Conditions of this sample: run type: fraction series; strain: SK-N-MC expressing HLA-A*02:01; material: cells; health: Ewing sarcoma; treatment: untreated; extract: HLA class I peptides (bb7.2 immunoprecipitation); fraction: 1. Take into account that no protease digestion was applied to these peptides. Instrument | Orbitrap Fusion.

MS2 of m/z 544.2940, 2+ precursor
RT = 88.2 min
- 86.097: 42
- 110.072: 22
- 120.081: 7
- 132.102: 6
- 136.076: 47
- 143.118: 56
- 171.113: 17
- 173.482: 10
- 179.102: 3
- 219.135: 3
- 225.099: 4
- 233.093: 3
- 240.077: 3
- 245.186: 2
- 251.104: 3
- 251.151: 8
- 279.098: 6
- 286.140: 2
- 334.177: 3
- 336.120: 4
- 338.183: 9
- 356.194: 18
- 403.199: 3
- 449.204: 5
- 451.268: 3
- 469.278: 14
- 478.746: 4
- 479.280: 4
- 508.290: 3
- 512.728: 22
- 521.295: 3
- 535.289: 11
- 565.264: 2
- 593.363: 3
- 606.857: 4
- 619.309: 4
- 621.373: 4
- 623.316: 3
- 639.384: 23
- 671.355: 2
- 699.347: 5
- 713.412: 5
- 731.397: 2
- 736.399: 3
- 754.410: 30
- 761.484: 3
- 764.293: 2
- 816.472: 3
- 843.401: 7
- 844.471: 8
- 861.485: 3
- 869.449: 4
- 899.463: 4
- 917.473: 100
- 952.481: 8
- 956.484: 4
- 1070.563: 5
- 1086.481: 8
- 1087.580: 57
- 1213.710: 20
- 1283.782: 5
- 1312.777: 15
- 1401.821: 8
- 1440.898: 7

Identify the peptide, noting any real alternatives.
GIYDGILHSI
Estimated confidence: 0.99

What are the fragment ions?
917.473: y8 | 1087.580: parent | 143.118: a2 | 136.076: imm Y | 86.097: imm L/I | 754.410: y7 | 639.384: y6 | 110.072: imm H | 356.194: y3 | 171.113: b2 | 469.278: y4 | 535.289: parent-H2O++ | 338.183: y3-H2O | 251.151: LH internal | 279.098: YD internal | 132.102: y1 | 449.204: b4 | 899.463: y8-H2O | 619.309: b6 | 869.449: b8 | 956.484: b9 | 336.120: YDG internal | 225.099: HS internal | 478.746: b9++ | 621.373: y6-H2O | 736.399: y7-H2O | 451.268: y4-H2O | 251.104: YD-CO internal | 334.177: b3 | 219.135: y2 | 286.140: DGI internal